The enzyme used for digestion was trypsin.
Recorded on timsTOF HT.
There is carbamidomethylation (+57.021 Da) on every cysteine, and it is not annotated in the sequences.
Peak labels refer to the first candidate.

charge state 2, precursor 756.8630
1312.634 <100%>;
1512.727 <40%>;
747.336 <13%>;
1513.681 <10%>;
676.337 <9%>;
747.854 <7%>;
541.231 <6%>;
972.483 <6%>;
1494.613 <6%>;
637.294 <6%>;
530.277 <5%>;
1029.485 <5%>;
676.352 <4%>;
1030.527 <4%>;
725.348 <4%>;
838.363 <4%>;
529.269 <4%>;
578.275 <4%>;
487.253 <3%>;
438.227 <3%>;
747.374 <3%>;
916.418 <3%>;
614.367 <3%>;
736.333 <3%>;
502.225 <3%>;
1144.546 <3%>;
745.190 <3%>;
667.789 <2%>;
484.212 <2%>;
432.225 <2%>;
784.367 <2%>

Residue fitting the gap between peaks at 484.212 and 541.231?
Measured gap 57.019 versus residue mass 57.021: a match to glycine (G).

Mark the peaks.
y4: 432.225
y5: 529.269
y6: 676.337
y7: 747.374
y8^2: 438.227
y9: 972.483
y11: 1144.546
y13: 1312.634
b5: 484.212
b6: 541.231
precursor-18^2: 747.854

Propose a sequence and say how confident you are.
- EAPADGPQAFPADAR (99%)

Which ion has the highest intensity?
m/z 1312.634 = y13; the last 13 residues (PADGPQAFPADAR), charge 1+.

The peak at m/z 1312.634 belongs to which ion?
Identity of m/z 1312.634: y13 - the last 13 residues (PADGPQAFPADAR), charge 1+.